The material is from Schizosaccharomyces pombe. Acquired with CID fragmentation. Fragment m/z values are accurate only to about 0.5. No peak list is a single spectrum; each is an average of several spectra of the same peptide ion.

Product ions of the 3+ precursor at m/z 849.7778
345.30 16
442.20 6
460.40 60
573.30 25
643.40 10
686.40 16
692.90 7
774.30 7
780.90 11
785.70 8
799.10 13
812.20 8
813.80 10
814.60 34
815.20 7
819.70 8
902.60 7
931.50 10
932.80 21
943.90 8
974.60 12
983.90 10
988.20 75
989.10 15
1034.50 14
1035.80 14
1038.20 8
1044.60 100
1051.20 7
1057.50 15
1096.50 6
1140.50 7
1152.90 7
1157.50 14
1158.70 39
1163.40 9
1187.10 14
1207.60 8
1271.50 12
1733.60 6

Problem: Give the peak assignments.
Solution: 1044.60: b19++ | 988.20: b18++ | 460.40: y4 | 1158.70: b21++ or b11 | 814.60: y7 | 573.30: y5 | 686.40: y6 | 345.30: y3 | 1035.80: b19-H2O++ | 1187.10: b22++ | 1034.50: y9 | 1271.50: b12 | 974.60: b9 | 643.40: b6 | 931.50: b17++ | 1163.40: y10 | 785.70: b15++ | 902.60: y16++ | 1140.50: b11-H2O | 692.90: b13++ | 442.20: y4-H2O

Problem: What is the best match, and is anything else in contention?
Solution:
1. LISSLETDDPSLIEGYQILDLGR: near certain, 99%